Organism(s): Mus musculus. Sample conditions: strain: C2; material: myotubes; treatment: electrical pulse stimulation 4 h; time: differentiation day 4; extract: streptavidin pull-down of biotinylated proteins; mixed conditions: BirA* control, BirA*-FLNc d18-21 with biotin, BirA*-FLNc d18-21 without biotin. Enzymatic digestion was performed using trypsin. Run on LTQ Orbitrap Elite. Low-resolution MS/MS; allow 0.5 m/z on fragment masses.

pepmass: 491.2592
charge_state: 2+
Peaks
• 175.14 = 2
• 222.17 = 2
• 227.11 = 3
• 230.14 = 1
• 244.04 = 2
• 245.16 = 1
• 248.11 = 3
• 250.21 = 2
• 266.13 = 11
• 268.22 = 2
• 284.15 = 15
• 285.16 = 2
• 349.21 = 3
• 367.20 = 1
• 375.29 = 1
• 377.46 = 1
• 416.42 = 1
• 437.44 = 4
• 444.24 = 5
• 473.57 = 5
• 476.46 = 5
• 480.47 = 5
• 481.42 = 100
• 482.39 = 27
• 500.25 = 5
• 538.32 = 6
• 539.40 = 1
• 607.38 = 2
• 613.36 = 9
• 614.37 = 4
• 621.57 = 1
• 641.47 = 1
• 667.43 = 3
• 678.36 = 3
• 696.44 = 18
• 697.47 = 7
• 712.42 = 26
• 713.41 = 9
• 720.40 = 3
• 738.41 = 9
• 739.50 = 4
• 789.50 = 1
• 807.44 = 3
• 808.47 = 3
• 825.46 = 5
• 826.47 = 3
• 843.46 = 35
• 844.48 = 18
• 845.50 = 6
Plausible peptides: {"SRAEYLSR": "fairly high, 90%"}
Modifications: none
Precursor error: -0.1 ppm
Intensity explained: 10%
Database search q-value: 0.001
Source protein: 28S rRNA (cytosine-C(5))-methyltransferase (Nop2, Q922K7)
Protein positions: 247-254
Protein's organism: Mus musculus
Observed mass: 980.504 Da
Peaks accounted for:
- y(1), 175.14
- b(2)-NH3, 227.11
- y(3), 375.29
- b(4), 444.24
- y(4), 538.32
- y(4) 13C, 539.40
- y(5), 667.43
- y(6), 738.41
- y(6) 13C, 739.50
- b(7), 807.44